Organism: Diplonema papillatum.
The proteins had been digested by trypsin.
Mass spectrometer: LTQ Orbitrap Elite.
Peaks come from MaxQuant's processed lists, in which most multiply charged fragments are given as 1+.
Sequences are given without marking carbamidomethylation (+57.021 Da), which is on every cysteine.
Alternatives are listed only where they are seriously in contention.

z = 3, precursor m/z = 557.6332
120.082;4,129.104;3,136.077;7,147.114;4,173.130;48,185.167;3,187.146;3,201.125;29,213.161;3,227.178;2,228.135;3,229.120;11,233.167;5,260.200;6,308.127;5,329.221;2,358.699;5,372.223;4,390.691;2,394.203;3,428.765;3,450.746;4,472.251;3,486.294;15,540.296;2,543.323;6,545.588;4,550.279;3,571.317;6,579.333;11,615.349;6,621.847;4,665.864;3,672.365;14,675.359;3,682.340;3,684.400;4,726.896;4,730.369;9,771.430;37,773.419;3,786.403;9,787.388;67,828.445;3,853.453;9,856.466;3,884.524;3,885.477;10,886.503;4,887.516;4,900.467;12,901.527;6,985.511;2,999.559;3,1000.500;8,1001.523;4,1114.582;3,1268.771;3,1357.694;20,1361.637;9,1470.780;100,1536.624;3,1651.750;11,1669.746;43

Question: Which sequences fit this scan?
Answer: SLLDKDVLGDEPELK (prob. 99%)

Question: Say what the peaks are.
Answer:
* 129.10 = y1-H2O
* 147.11 = y1
* 173.13 = a2
* 185.17 = internal VL-CO
* 201.13 = b2
* 213.16 = internal VL
* 227.18 = internal LL
* 229.12 = internal LD
* 260.20 = y2
* 372.22 = y3-NH3
* 394.20 = y7 2+
* 450.75 = y8 2+
* 472.25 = internal LDKD
* 486.29 = y4
* 540.30 = b5-NH3
* 615.35 = y5
* 621.85 = y11 2+
* 672.37 = b6
* 726.90 = y13-H2O 2+
* 730.37 = y6
* 771.43 = b7
* 787.39 = y7
* 884.52 = b8
* 900.47 = y8
* 999.56 = y9
* 1114.58 = y10
* 1357.69 = y12
* 1470.78 = y13

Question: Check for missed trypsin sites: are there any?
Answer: The peptide has 1, after K5.